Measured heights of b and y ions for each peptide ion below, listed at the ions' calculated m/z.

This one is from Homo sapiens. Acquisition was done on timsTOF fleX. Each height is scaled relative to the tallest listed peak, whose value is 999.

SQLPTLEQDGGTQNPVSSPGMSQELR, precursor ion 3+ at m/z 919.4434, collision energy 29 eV
216.098	640	b2
502.745	705	y9(2+)
527.282	294	b5
640.366	307	b6
644.322	542	y12(2+)
701.343	542	y13(2+)
769.409	999	b7
917.451	385	y8
930.431	346	y18(2+)
994.461	496	y19(2+)
1004.483	575	y9
1058.982	294	y20(2+)
1091.515	705	y10
1190.583	477	y11
1214.574	405	y23(2+)
1287.636	600	y12
1469.687	137	b14

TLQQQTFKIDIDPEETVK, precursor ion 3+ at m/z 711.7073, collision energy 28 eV
215.139	694	b2
343.198	500	b3
351.687	422	y6(2+)
471.256	278	b4
476.271	527	y4
488.267	389	b8(2+)
544.809	544	b9(2+)
599.315	172	b5
602.322	422	b10(2+)
605.314	311	y5
643.846	461	y11(2+)
658.864	477	b11(2+)
700.362	877	b6
702.367	999	y6
716.378	433	b12(2+)
717.380	444	y12(2+)
767.904	261	y13(2+)
817.394	450	y7
831.933	372	y14(2+)
847.431	67	b7
895.962	477	y15(2+)
930.478	466	y8
959.991	566	y16(2+)
975.526	133	b8
1045.505	522	y9
1088.610	61	b9
1158.589	200	y10
1203.637	50	b10
1286.684	266	y11

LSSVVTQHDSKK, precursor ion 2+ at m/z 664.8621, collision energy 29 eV
275.208	731	y2
362.240	528	y3
387.224	577	b4
614.326	382	y5
715.398	430	b7
742.384	495	y6
843.432	999	y7
852.457	276	b8
942.500	430	y8
967.484	89	b9
1041.569	495	y9
1054.516	195	b10
1128.601	455	y10

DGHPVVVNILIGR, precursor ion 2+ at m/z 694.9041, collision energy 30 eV
310.115	999	b3
784.504	95	y7
883.572	925	y8
982.641	337	y9
1079.693	431	y10
1214.689	294	b12

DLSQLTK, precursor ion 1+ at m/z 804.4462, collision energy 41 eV
229.118	612	b2
361.245	443	y3
444.209	508	b4
489.303	798	y4
557.293	999	b5
576.335	596	y5
658.341	717	b6

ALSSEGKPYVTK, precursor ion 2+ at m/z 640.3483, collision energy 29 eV
248.160	635	y2
488.235	779	b5
607.345	999	y5
673.352	364	b7
735.440	466	y6
792.461	356	y7
933.468	423	b9
1008.536	372	y9
1032.536	237	b10
1095.568	719	y10